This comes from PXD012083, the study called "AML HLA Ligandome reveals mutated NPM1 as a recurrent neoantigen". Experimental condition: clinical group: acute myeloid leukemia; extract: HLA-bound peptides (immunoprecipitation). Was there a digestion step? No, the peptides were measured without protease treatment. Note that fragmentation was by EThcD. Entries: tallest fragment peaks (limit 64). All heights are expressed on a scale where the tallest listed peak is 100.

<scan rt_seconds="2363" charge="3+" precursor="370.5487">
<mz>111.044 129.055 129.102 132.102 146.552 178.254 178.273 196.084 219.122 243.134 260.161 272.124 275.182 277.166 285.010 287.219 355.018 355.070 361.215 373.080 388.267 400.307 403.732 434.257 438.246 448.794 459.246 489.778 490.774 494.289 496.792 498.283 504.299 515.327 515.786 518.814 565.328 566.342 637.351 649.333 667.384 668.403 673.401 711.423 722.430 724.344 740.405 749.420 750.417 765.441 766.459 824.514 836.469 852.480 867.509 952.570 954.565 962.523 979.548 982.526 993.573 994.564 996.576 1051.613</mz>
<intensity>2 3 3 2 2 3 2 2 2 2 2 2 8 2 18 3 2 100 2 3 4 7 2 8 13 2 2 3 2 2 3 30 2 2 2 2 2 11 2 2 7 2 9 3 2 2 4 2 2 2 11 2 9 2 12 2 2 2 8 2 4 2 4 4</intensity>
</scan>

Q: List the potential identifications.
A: TRYKTVTQL (prob. 0.99)

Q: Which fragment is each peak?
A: [(498.283, "c8²⁺"), (438.246, "c3"), (867.509, "c7"), (566.342, "c4"), (766.459, "c6"), (673.401, "z6"), (836.469, "z7"), (434.257, "c7²⁺"), (275.182, "c2"), (667.384, "c5"), (993.573, "z8+H"), (489.778, "b8²⁺"), (496.792, "z8²⁺"), (994.564, "c8-H"), (852.480, "y7"), (243.134, "y2-NH3"), (260.161, "y2"), (361.215, "y3"), (132.102, "y1"), (749.420, "b6")]

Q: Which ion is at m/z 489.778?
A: m/z: 489.778 | Ion: b8²⁺ | Description: the first 8 residues (TRYKTVTQ), charge 2+